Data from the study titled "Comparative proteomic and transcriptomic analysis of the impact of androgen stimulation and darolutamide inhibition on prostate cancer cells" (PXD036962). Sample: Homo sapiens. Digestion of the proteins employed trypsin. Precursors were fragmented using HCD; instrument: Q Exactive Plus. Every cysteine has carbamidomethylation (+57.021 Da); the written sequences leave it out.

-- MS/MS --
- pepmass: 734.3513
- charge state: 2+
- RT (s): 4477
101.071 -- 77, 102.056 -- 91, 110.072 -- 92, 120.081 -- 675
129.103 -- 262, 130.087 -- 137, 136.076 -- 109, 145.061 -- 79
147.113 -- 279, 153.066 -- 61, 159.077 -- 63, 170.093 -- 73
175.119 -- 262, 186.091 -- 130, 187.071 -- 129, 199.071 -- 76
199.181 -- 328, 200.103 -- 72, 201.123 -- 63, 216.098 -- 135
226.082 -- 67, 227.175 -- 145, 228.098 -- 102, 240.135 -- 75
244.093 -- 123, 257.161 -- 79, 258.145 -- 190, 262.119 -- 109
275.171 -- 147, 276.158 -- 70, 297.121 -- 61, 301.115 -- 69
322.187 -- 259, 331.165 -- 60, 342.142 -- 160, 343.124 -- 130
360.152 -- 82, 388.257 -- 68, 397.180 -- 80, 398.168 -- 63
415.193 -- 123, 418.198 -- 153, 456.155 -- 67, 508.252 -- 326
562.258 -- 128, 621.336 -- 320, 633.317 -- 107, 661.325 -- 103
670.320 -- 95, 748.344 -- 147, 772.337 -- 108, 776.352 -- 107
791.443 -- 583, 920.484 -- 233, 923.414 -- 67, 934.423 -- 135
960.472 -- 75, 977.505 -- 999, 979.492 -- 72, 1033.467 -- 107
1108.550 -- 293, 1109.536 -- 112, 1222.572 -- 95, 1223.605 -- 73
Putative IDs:
  SGTNMGEGLLGEFR | confident, 99%
Modified residues: none
Chemical formula: C61H98N18O22S
Theoretical neutral mass: 1466.6824 Da
Error: +3.9 ppm
Matched intensity: 57%
Bonds covered: 9 of 13
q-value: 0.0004
Protein: Diacylglycerol kinase epsilon (DGKE, P52429)
Organism: Homo sapiens
Residues whose order the peaks leave open: S1-G2, T3-N4, G8-L9, G11-E12
Peaks accounted for: imm E (102.056) | imm F (120.081) | b2 (145.061) | int(GT) (159.077) | y1 (175.119) | int(GE) (187.071) | int(LL-CO) (199.181) | int(TN) (216.098) | int(GEG-H2O) (226.082) | int(LL) (227.175) | b3-H2O (228.098) | int(GEG) (244.093) | y2 (322.187) | b4-H2O (342.142) | b4-NH3 (343.124) | b4 (360.152) | y4 (508.252) | y5 (621.336) | y7 (791.443) | y8 (920.484) | y9-NH3 (960.472) | y9 (977.505) | y10 (1108.550)